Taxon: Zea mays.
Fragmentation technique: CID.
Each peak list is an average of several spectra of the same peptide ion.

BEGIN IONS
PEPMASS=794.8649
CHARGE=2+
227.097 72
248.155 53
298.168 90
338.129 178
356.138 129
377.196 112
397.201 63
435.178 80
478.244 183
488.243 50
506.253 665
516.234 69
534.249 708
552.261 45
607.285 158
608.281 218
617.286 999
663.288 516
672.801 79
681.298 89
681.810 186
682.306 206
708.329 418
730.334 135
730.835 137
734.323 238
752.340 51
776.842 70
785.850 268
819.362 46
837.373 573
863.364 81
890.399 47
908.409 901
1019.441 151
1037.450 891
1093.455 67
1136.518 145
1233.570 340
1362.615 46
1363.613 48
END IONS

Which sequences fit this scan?
EPEPVEAETETETK (prob. 0.99)

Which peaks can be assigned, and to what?
248.155 y(2); 377.196 y(3); 478.244 y(4); 607.285 y(5); 708.329 y(6); 837.373 y(7); 908.409 y(8); 1037.450 y(9); 1136.518 y(10); 1233.570 y(11); 617.286 y(11)++; 1362.615 y(12); 681.810 y(12)++; 730.334 y(13)++; 227.097 b(2); 356.138 b(3); 552.261 b(5); 681.298 b(6); 752.340 b(7); 819.362 y(7)-H2O; 890.399 y(8)-H2O; 1019.441 y(9)-H2O; 608.281 y(11)-H2O++; 672.801 y(12)-H2O++; 338.129 b(3)-H2O; 435.178 b(4)-H2O; 534.249 b(5)-H2O; 663.288 b(6)-H2O; 734.323 b(7)-H2O; 863.364 b(8)-H2O; 1093.455 b(10)-H2O; 785.850 prec-H2O++; 397.201 int(PVEA); 682.306 y(12)++ isotope; 730.835 y(13)++ isotope; 1363.613 y(12) isotope

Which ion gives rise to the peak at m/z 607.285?
You are looking at y(5) at m/z 607.285, which corresponds to the last 5 residues (ETETK), charge 1+.